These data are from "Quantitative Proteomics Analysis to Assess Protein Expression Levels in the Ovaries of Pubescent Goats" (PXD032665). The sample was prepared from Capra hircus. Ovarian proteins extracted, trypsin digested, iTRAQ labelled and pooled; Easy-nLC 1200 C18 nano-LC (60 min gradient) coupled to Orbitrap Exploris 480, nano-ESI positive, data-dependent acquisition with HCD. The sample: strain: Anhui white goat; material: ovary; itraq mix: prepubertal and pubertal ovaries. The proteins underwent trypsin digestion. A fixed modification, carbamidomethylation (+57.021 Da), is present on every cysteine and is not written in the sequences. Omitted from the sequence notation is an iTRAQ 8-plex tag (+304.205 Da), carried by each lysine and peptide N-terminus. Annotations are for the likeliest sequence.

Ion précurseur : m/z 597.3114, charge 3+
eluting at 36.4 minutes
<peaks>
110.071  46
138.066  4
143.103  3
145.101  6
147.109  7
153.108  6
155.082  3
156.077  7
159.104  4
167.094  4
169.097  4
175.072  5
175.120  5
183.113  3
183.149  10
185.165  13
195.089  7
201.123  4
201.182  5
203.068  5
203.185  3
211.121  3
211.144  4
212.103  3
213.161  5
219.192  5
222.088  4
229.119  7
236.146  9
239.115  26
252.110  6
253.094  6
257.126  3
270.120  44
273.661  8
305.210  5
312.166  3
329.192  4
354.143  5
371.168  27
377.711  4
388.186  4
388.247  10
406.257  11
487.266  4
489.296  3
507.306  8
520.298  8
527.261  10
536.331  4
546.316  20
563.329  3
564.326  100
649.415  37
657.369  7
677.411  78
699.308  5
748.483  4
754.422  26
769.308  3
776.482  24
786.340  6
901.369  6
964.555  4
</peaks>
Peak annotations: [(270.120, "y2 +HN"), (371.168, "y3 +T"), (527.261, "y5 +GV"), (699.308, "y7 +GD"), (786.340, "y8 +S"), (901.369, "y9 +D"), (406.257, "b1 +T"), (507.306, "b2 +T"), (564.326, "b3 +G"), (677.411, "b4 +I"), (776.482, "b5 +V"), (252.110, "y2-H2O"), (253.094, "y2-NH3"), (354.143, "y3-NH3"), (769.308, "y8-NH3"), (489.296, "b2-H2O"), (546.316, "b3-H2O"), (536.331, "a3"), (649.415, "a4"), (748.483, "a5"), (175.072, "int DS-CO"), (183.113, "int VT-H2O"), (185.165, "int IV-CO"), (201.123, "int VT"), (203.068, "int DS"), (211.121, "int TH-CO"), (213.161, "int IV"), (229.119, "int LD"), (239.115, "int TH"), (110.071, "immonium H")]
Hits: {"TTGIVLDSGDGVTHN": "99%"}
Elemental formula: C68[13C]7H124N21[15N]O28; Precursor error: -2.1 ppm; Share of listed intensity explained: 73%; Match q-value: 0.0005; Precursor neutral mass: 1788.912 Da; Termini: one end was not made by the enzyme